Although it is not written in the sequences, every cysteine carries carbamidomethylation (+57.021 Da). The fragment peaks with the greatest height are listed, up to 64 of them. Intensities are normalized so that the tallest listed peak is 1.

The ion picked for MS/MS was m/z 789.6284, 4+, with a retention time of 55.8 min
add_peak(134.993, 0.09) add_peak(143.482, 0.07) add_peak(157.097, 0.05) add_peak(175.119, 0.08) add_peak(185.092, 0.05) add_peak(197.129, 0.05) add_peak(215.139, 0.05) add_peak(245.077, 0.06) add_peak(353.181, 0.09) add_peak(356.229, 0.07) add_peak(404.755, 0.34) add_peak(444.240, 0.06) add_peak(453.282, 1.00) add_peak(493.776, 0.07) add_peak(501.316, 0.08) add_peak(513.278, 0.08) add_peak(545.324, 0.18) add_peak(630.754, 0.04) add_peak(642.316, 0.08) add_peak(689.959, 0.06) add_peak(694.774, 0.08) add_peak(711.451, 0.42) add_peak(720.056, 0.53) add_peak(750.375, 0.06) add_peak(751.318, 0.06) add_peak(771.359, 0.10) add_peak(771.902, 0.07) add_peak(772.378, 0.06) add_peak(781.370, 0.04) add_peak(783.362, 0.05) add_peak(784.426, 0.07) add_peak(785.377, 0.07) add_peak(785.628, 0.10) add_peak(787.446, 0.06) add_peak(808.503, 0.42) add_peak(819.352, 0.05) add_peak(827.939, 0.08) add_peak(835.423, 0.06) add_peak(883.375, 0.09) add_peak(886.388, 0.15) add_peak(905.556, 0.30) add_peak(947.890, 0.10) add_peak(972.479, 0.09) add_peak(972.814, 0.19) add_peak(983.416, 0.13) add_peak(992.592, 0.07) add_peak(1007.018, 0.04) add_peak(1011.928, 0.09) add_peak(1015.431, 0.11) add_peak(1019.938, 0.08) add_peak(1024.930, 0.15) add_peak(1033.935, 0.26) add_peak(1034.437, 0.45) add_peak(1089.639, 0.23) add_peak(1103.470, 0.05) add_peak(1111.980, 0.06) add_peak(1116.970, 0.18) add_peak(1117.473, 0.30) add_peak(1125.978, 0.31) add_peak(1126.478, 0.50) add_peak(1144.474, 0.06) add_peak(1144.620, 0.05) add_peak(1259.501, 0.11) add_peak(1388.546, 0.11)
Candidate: RQVEEEDEEDELIEEATPSPPPIVVQR, carrying a sodium ion in place of a proton (+21.982 Da) at an undetermined site
ID confidence: 90%
Taxon: Caenorhabditis elegans | Measured neutral mass: 3154.484 Da
Explained peaks:
add_peak(134.993, 0.09)(unassigned) add_peak(143.482, 0.07)(unassigned) add_peak(157.097, 0.05)(int PS-CO) add_peak(175.119, 0.08)(y1) add_peak(185.092, 0.05)(int PS) add_peak(197.129, 0.05)(unassigned) add_peak(215.139, 0.05)(unassigned) add_peak(245.077, 0.06)(int ED) add_peak(353.181, 0.09)(unassigned) add_peak(356.229, 0.07)(y6++) add_peak(404.755, 0.34)(y7++) add_peak(444.240, 0.06)(unassigned) add_peak(453.282, 1.00)(y8++) add_peak(493.776, 0.07)(unassigned) add_peak(501.316, 0.08)(y4) add_peak(513.278, 0.08)(b4) add_peak(545.324, 0.18)(y10++) add_peak(630.754, 0.04)(unassigned) add_peak(642.316, 0.08)(b5) add_peak(689.959, 0.06)(unassigned) add_peak(694.774, 0.08)(b11++) add_peak(711.451, 0.42)(y6) add_peak(720.056, 0.53)(unassigned) add_peak(750.375, 0.06)(unassigned) add_peak(751.318, 0.06)(b12++) add_peak(771.359, 0.10)(b6) add_peak(771.902, 0.07)(unassigned) add_peak(772.378, 0.06)(unassigned) add_peak(781.370, 0.04)(unassigned) add_peak(783.362, 0.05)(unassigned) add_peak(784.426, 0.07)(unassigned) add_peak(785.377, 0.07)(parent-NH3++++) add_peak(785.628, 0.10)(parent-NH3++++ iso1) add_peak(787.446, 0.06)(unassigned) add_peak(808.503, 0.42)(y7) add_peak(819.352, 0.05)(unassigned) add_peak(827.939, 0.08)(y15++) add_peak(835.423, 0.06)(unassigned) add_peak(883.375, 0.09)(b14++) add_peak(886.388, 0.15)(b7) add_peak(905.556, 0.30)(y8) add_peak(947.890, 0.10)(b15++) add_peak(972.479, 0.09)(unassigned) add_peak(972.814, 0.19)(unassigned) add_peak(983.416, 0.13)(b16++) add_peak(992.592, 0.07)(y9) add_peak(1007.018, 0.04)(unassigned) add_peak(1011.928, 0.09)(unassigned) add_peak(1015.431, 0.11)(b8) add_peak(1019.938, 0.08)(unassigned) add_peak(1024.930, 0.15)(b17-H2O++) add_peak(1033.935, 0.26)(b17++) add_peak(1034.437, 0.45)(b17++ iso1) add_peak(1089.639, 0.23)(y10) add_peak(1103.470, 0.05)(unassigned) add_peak(1111.980, 0.06)(unassigned) add_peak(1116.970, 0.18)(b19-H2O++) add_peak(1117.473, 0.30)(b19-NH3++) add_peak(1125.978, 0.31)(b19++) add_peak(1126.478, 0.50)(b19++ iso1) add_peak(1144.474, 0.06)(b9) add_peak(1144.620, 0.05)(unassigned) add_peak(1259.501, 0.11)(b10) add_peak(1388.546, 0.11)(b11)

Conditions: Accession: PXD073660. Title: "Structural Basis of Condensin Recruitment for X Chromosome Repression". Organism: Caenorhabditis elegans. Enzymatic digestion was performed using trypsin. Acquisition instrument: Orbitrap Ascend.